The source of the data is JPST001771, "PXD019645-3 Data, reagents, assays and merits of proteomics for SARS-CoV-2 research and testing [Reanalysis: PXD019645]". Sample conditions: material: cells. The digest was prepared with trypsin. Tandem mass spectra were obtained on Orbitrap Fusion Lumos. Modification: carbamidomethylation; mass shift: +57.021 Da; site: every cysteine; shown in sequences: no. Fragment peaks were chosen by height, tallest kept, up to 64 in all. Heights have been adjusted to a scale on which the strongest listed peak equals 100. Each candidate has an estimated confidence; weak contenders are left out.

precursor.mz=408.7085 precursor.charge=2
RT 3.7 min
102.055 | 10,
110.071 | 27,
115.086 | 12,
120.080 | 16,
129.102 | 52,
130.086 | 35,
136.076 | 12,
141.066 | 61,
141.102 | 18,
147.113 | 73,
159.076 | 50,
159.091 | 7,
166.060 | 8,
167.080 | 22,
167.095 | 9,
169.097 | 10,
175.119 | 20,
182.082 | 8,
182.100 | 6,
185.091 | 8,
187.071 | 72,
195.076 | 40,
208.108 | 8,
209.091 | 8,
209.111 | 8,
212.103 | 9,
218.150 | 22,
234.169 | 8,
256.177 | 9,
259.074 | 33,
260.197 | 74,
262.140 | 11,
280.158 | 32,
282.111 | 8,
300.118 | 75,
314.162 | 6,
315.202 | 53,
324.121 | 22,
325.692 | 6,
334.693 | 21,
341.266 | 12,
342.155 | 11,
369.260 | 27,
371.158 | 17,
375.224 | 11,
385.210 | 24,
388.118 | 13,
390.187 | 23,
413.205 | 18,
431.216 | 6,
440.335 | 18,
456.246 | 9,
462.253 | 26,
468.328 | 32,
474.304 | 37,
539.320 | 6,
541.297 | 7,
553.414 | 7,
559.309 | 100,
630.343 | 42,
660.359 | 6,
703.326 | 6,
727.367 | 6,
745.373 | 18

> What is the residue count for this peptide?
8 residues long.

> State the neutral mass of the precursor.
The neutral mass is 815.402 Da, from (m/z − 1.00728) × 2.

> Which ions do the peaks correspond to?
y1-H2O = 129.102; y1-NH3 = 130.086; y1 = 147.113; a2 = 159.076; b2 = 187.071; y2 = 260.197; y5 2+ = 280.158; internal PSD-H2O = 282.111; internal PSD = 300.118; internal DAPS = 371.158; y3 = 375.224; internal PSDL = 413.205; y4 = 462.253; y5-H2O = 541.297; y5 = 559.309; y6 = 630.343; y7-H2O = 727.367; y7 = 745.373

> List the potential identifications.
ADAPSDLK
Reliability: 99%

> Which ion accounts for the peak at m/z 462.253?
The peak at m/z 462.253 is y4: the last 4 residues (SDLK), charge 1+.

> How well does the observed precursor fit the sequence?
With a calculated m/z of 408.7085, the error comes to -0.1 ppm.

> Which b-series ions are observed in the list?
b2.